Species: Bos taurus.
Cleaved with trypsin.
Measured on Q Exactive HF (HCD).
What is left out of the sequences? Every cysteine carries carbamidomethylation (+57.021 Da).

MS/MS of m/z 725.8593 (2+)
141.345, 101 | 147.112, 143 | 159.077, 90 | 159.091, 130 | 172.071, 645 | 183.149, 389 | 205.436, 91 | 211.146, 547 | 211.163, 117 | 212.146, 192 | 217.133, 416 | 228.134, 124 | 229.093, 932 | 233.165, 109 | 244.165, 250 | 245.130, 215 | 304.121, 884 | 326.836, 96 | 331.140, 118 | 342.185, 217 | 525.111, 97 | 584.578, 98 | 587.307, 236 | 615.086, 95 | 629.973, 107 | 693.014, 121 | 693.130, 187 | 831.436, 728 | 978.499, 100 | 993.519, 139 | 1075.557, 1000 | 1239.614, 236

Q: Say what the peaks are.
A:
mz,ion
172.071,b2
217.133,internal FP-CO
229.093,b3
245.130,internal FP
587.307,y5
831.436,y7
978.499,y8
1075.557,y9

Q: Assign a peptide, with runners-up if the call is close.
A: NGGFPFPFPDISR, confident

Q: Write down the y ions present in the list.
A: y5, y7, y8 and y9.

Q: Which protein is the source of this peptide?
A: Transforming growth factor beta receptor type 3 (TGFBR3, A0A3Q1M0W4), residues 410 to 422.

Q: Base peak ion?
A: The ion at m/z 1075.557 is y9, corresponding to the last 9 residues (PFPFPDISR), charge 1+.

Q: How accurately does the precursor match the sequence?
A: The error is 0.0 ppm relative to the theoretical m/z of 725.8593.